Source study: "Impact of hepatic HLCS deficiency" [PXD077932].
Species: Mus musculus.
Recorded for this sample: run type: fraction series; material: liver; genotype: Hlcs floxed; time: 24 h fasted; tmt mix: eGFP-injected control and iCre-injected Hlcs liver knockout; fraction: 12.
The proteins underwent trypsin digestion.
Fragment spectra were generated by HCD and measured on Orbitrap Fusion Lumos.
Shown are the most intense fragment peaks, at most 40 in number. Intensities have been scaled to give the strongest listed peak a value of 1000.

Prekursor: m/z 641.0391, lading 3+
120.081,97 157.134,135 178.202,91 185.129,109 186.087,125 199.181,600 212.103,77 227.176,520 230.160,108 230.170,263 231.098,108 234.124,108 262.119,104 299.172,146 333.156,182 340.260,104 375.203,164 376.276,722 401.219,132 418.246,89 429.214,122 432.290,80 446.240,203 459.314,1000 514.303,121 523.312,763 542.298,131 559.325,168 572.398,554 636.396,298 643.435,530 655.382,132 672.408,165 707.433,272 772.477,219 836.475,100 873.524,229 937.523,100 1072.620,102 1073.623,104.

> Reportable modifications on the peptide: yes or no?
Yes, record oxidation on M14 and a TMT 6/10/11-plex tag on K15.

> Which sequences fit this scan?
ILLANFLAQTEALM(ox)K(tmt)
Assignment confidence: 0.99

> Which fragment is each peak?
120.081,imm(F)
157.134,int(LA-CO)
185.129,int(LA)
186.087,int(AN)
199.181,a2
227.176,b2
230.170,intact tag
231.098,int(TE)
234.124,int(NF-CO)
262.119,int(NF)
299.172,int(LAN)
333.156,int(ANF)
340.260,b3
375.203,int(NFL)
376.276,y1
446.240,int(LANF)
459.314,y2-CH4SO
523.312,y2
572.398,y3-CH4SO
636.396,y3
643.435,y4-CH4SO
655.382,b6-NH3
672.408,b6
707.433,y4
772.477,y5-CH4SO
836.475,y5
873.524,y6-CH4SO
937.523,y6
1072.620,y8-CH4SO
1073.623,y8-CH4SO isotope

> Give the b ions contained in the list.
b2, b3 and b6.

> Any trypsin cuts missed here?
Zero.

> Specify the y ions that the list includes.
y1, y2, y3, y4, y5 and y6.